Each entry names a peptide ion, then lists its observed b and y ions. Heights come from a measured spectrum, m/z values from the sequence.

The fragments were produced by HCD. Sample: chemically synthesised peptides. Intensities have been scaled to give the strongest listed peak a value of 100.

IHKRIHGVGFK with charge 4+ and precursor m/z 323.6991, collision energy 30
147.113 99 [y1]
225.639 3 [y4(2+)]
251.150 29 [b2]
268.177 12 [b4(2+)]
281.508 15 [b7(3+)]
294.181 27 [y2]
347.882 6 [y9(3+)]
351.203 93 [y3]
393.248 12 [b6(2+)]
393.568 100 [y10(3+)]
421.759 33 [b7(2+)]
450.271 12 [y4]
471.293 5 [b8(2+)]
499.804 17 [b9(2+)]
507.293 17 [y5]
521.319 33 [y9(2+)]
535.346 20 [b4]

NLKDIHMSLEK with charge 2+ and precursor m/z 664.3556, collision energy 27
147.113 20 [y1]
228.134 32 [b2]
276.155 19 [y2]
356.229 5 [b3]
361.203 2 [b6(2+)]
389.239 8 [y3]
470.239 7 [b8(2+)]
471.256 25 [b4]
476.271 20 [y4]
526.781 6 [b9(2+)]
550.792 100 [y9(2+)]
584.340 17 [b5]
591.303 36 [b10(2+)]
607.334 48 [y10(2+)]
721.399 13 [b6]
744.371 35 [y6]
852.440 13 [b7]
857.455 26 [y7]
939.472 5 [b8]
972.482 82 [y8]
1052.556 12 [b9]
1100.577 61 [y9]
1181.598 14 [b10]

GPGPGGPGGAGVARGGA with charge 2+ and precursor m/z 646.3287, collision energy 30
147.076 7 [y2]
155.081 28 [b2]
212.103 14 [b3]
309.156 6 [b4]
360.199 5 [y4]
366.177 21 [b5]
423.199 33 [b6]
431.236 8 [y5]
435.233 15 [y11(2+)]
463.744 6 [y12(2+)]
492.254 5 [y13(2+)]
540.781 100 [y14(2+)]
544.783 8 [b14(2+)]
569.292 58 [y15(2+)]
577.273 7 [b8]
587.326 16 [y7]
617.818 47 [y16(2+)]
658.363 13 [y8]
715.385 19 [y9]
772.406 5 [y10]
869.459 74 [y11]
926.480 31 [y12]
983.502 22 [y13]
1080.554 8 [y14]
1137.576 43 [y15]